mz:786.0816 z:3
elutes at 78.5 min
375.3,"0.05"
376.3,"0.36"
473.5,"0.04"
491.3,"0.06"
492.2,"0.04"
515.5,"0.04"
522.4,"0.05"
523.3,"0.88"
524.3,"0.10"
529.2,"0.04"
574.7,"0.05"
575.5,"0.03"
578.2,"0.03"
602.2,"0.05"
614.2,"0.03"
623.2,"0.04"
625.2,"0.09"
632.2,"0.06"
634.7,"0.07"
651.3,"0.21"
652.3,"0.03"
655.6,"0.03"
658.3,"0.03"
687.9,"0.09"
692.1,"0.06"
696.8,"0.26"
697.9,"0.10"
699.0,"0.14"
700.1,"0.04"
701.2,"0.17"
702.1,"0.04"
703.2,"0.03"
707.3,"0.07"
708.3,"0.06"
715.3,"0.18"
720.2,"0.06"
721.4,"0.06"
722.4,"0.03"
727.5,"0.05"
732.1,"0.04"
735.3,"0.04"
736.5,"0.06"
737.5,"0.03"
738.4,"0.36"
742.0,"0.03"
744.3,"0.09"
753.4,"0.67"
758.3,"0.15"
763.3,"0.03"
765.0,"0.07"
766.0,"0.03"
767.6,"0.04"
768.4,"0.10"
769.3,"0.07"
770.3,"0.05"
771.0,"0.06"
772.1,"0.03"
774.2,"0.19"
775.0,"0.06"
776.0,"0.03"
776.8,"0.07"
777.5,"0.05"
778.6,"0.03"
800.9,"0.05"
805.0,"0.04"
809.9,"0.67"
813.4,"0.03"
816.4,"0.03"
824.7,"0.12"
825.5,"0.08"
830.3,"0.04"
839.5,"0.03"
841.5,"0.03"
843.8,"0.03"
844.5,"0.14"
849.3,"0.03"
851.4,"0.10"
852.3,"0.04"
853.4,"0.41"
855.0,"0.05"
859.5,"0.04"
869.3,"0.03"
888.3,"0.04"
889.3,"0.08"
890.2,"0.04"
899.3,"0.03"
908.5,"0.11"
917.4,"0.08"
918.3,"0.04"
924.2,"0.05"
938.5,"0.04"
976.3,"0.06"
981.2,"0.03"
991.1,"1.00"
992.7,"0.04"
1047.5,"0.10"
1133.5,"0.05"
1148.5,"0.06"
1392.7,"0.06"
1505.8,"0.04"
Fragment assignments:
376.3  y1
523.3  y2
602.2  b3
632.2  b10++
651.3  y3
652.3  y3 isotope
687.9  b11-H2O++
696.8  b11++
701.2  b4
702.1  b4 isotope
721.4  y4-NH3
722.4  y4-NH3 isotope
738.4  y4
744.3  b12-H2O++
753.4  b12++
809.9  b13++
844.5  b14-H2O++
851.4  y5
852.3  y5 isotope
853.4  b14++
889.3  b6
890.2  b6 isotope
908.5  b15-H2O++
917.4  b15++
991.1  b16++
1047.5  b8
1148.5  b9
1392.7  b11
1505.8  b12
Proposed peptides:
1) [TMT6plex]-ENEVSTSATDELLSQFK[TMT6plex] | almost certain, 99%
Modifications: a TMT 6/10/11-plex tag on the N-terminus and a TMT 6/10/11-plex tag on K17
Formula: C96[13C]8H168N22[15N]2O37
Intensity explained: 62%
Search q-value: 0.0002
Source protein: Chromodomain-helicase-DNA-binding protein 2 (Chd2, E9PZM4)
Location: 1006-1022
Residues the ladder does not order: E1-E3, S5-T6, S7-A8

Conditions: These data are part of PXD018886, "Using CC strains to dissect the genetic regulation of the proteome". Sample source (organism): Mus musculus. The sample: material: liver; strain: Collaborative Cross inbred strains (mixed); mixed: 10 Collaborative Cross mice of both sexes plus pooled reference channel. The peptides come from proteins digested with trypsin. Acquired on Orbitrap Fusion Lumos with CID. The fragment scans are low resolution (about ±0.5 m/z).